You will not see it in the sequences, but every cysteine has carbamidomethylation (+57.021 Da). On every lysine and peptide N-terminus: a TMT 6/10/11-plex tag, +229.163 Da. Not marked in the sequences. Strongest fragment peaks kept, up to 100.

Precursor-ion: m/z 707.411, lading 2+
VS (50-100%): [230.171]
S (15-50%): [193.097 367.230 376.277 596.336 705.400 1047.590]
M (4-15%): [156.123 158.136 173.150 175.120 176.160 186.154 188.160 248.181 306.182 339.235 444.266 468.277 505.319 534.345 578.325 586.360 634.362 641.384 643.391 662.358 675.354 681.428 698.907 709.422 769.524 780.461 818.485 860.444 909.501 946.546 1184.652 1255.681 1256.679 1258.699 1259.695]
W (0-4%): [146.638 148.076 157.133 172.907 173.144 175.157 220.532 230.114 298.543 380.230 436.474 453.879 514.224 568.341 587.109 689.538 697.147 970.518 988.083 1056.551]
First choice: HTQLAEEK (99%)
Elemental formula: C56[13C]8H106N14[15N]2O19
Intensity explained: 52%
Backbone bonds with an ion: 7 of 7
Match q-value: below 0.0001
Organism: Mus musculus
Stretches of unproven order: none
Fragment annotation: 230.171 [intact tag], 339.235 [a1], 367.230 [b1], 376.277 [y1], 468.277 [b2], 505.319 [y2], 568.341 [a3], 578.325 [b3-H2O], 596.336 [b3], 634.362 [y3], 681.428 [a4], 705.400 [y4], 709.422 [b4], 780.461 [b5], 818.485 [y5], 909.501 [b6], 946.546 [y6], 1047.590 [y7]

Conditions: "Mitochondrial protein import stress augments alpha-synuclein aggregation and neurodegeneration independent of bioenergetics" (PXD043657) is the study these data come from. Origin (species): Mus musculus. Experimental condition: material: spinal cord, Triton X-100 insoluble fraction; extract: 0.5% Triton X-100 insoluble fraction. Digestion protease: trypsin. Measured on Orbitrap Fusion Lumos.